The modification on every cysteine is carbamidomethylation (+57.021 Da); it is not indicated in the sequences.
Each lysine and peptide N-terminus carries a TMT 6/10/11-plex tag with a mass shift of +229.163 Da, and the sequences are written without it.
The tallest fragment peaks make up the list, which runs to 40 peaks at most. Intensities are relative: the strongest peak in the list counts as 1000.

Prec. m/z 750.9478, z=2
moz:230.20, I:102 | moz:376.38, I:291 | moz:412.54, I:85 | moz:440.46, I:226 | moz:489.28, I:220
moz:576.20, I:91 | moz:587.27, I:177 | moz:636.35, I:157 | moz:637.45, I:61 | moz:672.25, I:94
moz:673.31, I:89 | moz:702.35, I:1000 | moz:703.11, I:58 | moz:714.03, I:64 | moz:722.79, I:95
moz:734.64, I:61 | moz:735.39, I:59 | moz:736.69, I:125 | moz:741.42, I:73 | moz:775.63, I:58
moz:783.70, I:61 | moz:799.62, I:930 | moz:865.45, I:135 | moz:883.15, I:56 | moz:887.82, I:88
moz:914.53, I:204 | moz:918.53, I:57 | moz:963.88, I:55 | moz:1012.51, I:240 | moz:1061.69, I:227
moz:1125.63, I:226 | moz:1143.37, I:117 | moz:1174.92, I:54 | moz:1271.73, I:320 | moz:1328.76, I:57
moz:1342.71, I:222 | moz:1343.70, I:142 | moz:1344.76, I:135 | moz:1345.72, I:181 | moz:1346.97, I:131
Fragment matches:
376.38  y1
489.28  y2
636.35  y3
799.62  y4
914.53  y5
1061.69  y6
440.46  b2
587.27  b3
702.35  b4
865.45  b5
1012.51  b6
1125.63  b7
412.54  a2
637.45  y3 M+1
Call: PLFDYFIK [98%]
Formula: C70[13C]8H115N11[15N]2O16
Share of listed intensity explained: 61%
Bonds covered: 6 of 7
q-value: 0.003
Neutral mass: 1499.881 Da
Residues the ladder does not order: P1-L2

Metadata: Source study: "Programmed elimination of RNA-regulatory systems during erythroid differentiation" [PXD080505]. Organisms in this study: Homo sapiens and Mus musculus. The proteins had been digested by trypsin. Fragmentation technique: CID. The fragment scans are low resolution (about ±0.5 m/z).